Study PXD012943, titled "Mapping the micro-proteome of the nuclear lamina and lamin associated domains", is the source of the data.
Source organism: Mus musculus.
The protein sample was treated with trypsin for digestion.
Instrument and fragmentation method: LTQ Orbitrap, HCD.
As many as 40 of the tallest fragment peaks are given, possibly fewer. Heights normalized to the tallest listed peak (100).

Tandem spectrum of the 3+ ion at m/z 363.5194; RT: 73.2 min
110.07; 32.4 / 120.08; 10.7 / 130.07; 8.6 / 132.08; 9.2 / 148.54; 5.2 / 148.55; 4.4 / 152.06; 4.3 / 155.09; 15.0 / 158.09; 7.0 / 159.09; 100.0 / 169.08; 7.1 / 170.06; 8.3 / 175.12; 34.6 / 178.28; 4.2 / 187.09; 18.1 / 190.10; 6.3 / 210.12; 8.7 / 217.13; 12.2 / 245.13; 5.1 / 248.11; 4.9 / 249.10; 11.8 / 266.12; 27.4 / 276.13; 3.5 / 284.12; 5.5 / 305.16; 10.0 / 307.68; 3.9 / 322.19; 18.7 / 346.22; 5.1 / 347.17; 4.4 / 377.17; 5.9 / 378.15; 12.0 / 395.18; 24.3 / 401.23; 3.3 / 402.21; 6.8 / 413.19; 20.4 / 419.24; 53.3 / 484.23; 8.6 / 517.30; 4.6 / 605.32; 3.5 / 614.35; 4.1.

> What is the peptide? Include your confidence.
HQFAWPFR (99%)

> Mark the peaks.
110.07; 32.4 [immonium H] / 120.08; 10.7 [immonium F] / 130.07; 8.6 [n/a] / 132.08; 9.2 [n/a] / 148.54; 5.2 [n/a] / 148.55; 4.4 [n/a] / 152.06; 4.3 [n/a] / 155.09; 15.0 [n/a] / 158.09; 7.0 [y1-NH3] / 159.09; 100.0 [immonium W] / 169.08; 7.1 [n/a] / 170.06; 8.3 [n/a] / 175.12; 34.6 [y1] / 178.28; 4.2 [n/a] / 187.09; 18.1 [n/a] / 190.10; 6.3 [n/a] / 210.12; 8.7 [y3^2] / 217.13; 12.2 [int. PF-CO] / 245.13; 5.1 [int. PF] / 248.11; 4.9 [b2-H2O] / 249.10; 11.8 [b2-NH3] / 266.12; 27.4 [b2] / 276.13; 3.5 [int. QF] / 284.12; 5.5 [n/a] / 305.16; 10.0 [y2-NH3] / 307.68; 3.9 [n/a] / 322.19; 18.7 [y2] / 346.22; 5.1 [n/a] / 347.17; 4.4 [int. QFA] / 377.17; 5.9 [n/a] / 378.15; 12.0 [n/a] / 395.18; 24.3 [b3-H2O] / 401.23; 3.3 [y3-H2O] / 402.21; 6.8 [y3-NH3] / 413.19; 20.4 [b3] / 419.24; 53.3 [y3] / 484.23; 8.6 [b4] / 517.30; 4.6 [n/a] / 605.32; 3.5 [y4] / 614.35; 4.1 [n/a].

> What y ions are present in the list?
y1, y2, y3 and y4.